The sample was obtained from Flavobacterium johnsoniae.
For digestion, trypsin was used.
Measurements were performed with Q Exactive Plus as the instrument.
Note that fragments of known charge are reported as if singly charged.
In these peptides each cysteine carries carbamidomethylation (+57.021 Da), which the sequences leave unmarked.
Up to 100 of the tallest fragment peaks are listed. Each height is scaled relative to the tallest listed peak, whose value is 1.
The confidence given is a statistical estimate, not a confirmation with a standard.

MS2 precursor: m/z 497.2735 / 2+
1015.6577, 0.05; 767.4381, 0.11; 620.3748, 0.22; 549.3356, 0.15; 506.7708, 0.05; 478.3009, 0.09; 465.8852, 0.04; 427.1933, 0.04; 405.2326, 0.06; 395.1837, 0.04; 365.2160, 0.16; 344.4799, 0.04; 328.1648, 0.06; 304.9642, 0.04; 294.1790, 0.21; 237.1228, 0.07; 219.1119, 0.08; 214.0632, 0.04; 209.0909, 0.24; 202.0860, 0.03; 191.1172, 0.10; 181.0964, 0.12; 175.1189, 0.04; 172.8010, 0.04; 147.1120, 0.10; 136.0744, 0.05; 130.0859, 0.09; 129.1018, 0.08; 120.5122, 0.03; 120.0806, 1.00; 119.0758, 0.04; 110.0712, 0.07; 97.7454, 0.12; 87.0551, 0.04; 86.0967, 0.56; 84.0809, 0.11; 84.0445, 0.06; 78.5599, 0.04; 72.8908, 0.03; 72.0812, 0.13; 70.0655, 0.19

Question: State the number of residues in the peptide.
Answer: Peptide length = 9 residues.

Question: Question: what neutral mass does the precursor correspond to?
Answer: 992.532 Da = 2 × (m/z − 1.00728).

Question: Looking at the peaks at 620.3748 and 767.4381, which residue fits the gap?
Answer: gap=147.0633; residue=phenylalanine (F); residue mass=147.0684

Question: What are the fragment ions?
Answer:
y1 +K 147.1120
y2 +F 294.1790
y3 +A 365.2160
y4 +L 478.3009
y5 +A 549.3356
y6 +A 620.3748
y7 +F 767.4381
y1-H2O 129.1018
y1-NH3 130.0859
b2-H2O 209.0909
b4-H2O 427.1933
int. FA-CO 191.1172
int. FA 219.1119
imm(P) 70.0655
imm(E-H2O) 84.0445
imm(K-NH3) 84.0809
imm(L/I) 86.0967
imm(F) 120.0806

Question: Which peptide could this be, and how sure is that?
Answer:
1. EPFAALAFK	0.99

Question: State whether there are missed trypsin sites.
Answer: There are none.

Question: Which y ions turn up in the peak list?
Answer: y1, y2, y3, y4, y5, y6 and y7.

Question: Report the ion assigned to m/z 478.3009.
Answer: m/z 478.3009: y4, the last 4 residues (LAFK), charge 1+.